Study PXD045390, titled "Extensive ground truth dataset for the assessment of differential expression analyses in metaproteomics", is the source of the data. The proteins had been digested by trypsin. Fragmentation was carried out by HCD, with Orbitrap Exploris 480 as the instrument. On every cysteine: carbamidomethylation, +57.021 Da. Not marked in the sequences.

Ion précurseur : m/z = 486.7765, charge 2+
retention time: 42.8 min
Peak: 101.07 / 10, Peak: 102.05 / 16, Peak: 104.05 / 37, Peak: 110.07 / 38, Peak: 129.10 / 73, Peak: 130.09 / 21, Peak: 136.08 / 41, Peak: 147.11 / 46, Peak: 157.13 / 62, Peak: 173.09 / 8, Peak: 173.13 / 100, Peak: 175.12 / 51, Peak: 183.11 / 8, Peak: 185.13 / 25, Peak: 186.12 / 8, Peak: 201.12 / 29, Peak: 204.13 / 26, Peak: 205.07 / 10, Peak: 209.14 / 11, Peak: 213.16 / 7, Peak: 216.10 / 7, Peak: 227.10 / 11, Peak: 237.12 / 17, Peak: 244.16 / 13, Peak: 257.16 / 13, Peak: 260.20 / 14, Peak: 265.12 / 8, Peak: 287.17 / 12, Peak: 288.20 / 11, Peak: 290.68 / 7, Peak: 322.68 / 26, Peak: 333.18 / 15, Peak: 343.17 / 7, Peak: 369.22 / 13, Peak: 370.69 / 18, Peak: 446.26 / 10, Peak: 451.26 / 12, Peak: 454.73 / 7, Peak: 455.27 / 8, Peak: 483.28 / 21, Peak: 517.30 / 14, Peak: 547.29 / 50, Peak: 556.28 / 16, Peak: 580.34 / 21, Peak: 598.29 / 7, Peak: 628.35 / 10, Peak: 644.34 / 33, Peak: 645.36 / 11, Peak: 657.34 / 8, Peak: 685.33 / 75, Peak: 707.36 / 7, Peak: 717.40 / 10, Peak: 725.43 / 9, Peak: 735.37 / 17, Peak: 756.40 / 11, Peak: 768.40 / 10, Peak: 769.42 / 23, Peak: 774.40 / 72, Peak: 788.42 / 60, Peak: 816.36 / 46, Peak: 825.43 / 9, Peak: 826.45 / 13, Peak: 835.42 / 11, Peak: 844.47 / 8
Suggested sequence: ALADRLEGK
Confidence: firm
Theoretical neutral mass: 971.5400 Da
Error: -1.6 ppm
Backbone bonds with an ion: 7 of 8
Neutral mass: 971.538 Da
Identified fragments:
102.05: immonium E
129.10: y1-H2O
130.09: y1-NH3
147.11: y1
157.13: a2
185.13: b2
186.12: y2-H2O
204.13: y2
333.18: y3
446.26: y4
451.26: y8++
717.40: y6
769.42: b7
788.42: y7
826.45: b8
Likely also present: VQRGDEMPPGVM(+15.99)K, 3+, precursor 487.24. Ions: y5 547.29, b5 556.28, y6 644.34, b6 685.33, b7 816.36